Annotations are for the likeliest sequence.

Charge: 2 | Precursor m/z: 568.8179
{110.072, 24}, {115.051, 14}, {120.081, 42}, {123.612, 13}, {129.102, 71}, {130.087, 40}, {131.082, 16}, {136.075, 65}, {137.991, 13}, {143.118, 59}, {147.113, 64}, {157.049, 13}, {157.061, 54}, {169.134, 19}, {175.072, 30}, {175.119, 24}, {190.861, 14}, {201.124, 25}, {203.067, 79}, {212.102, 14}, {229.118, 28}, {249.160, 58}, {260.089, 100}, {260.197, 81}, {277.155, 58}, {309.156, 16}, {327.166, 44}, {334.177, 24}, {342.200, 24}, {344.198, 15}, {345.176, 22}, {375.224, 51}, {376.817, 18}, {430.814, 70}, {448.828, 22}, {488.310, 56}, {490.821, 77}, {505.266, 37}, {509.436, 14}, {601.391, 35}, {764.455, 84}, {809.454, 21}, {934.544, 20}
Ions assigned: 129.102 (y1-H2O); 130.087 (y1-NH3); 136.075 (imm Y); 147.113 (y1); 175.072 (a2); 201.124 (int. IN(+0.98)-CO); 203.067 (b2); 229.118 (int. IN(+0.98)); 249.160 (int. IY-CO); 260.089 (b3); 260.197 (y2); 277.155 (int. IY); 334.177 (int. GIY); 342.200 (int. IIN(+0.98)); 375.224 (y3); 488.310 (y4); 505.266 (int. YIIN(+0.98)); 601.391 (y5); 764.455 (y6)
ID: SDGIYIIN(+0.98)LK
Probability: 0.99
Next best: nothing close
Modifications: deamidation on N8
Elemental formula: C52H85N11O17
Calculated monoisotopic mass: 1135.6125 Da
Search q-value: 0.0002

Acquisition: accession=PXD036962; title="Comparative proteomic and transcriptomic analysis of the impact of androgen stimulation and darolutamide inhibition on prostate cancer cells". Origin (species): Homo sapiens. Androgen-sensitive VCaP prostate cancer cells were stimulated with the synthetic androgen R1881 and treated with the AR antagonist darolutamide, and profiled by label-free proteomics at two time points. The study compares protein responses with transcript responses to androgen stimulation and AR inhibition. Recorded for this sample: strain: VCaP; material: prostate cancer cell line. The peptides result from digestion with trypsin. How were the spectra acquired? On Q Exactive Plus, using HCD.